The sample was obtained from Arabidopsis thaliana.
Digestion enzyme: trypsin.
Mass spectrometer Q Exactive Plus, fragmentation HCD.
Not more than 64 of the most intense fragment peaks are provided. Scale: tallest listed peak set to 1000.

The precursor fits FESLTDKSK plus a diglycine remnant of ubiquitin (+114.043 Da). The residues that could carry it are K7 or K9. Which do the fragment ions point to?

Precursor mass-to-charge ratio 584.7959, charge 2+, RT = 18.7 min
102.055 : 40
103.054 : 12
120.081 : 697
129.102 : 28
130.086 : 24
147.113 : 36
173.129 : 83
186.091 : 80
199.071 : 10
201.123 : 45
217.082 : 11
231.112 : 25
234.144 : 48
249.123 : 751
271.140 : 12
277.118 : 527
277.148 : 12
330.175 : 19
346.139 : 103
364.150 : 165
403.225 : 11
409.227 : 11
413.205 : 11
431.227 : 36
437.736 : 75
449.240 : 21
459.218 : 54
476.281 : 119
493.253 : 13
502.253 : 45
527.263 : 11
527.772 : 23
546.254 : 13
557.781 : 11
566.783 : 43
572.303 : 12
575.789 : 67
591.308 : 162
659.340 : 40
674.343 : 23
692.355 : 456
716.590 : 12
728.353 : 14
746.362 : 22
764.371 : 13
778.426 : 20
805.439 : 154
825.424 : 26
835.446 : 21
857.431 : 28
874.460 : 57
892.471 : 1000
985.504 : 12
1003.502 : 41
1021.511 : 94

It sits on K7: FESLTDK(gg)SK. Evidence: y1 at 147.113 and y2 at 234.144. Fits K7. Does not fit K9.

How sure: firm, 99%
Explained peaks: 147.11 y1 | 234.14 y2 | 476.28 y3 | 591.31 y4 | 692.36 y5 | 805.44 y6 | 403.23 y6++ | 892.47 y7 | 1021.51 y8 | 277.12 b2 | 364.15 b3 | 129.10 y1-H2O | 130.09 y1-NH3 | 674.34 y5-H2O | 874.46 y7-H2O | 437.74 y7-H2O++ | 1003.50 y8-H2O | 502.25 y8-H2O++ | 346.14 b3-H2O | 459.22 b4-H2O | 249.12 a2 | 575.79 p-H2O++ | 173.13 internal SL-CO | 199.07 internal ES-H2O | 201.12 internal SL | 217.08 internal ES | 330.18 internal K(gg)S | 546.25 internal TDK(gg)S | 572.30 internal LTDK(gg) | 102.06 immonium E | 120.08 immonium F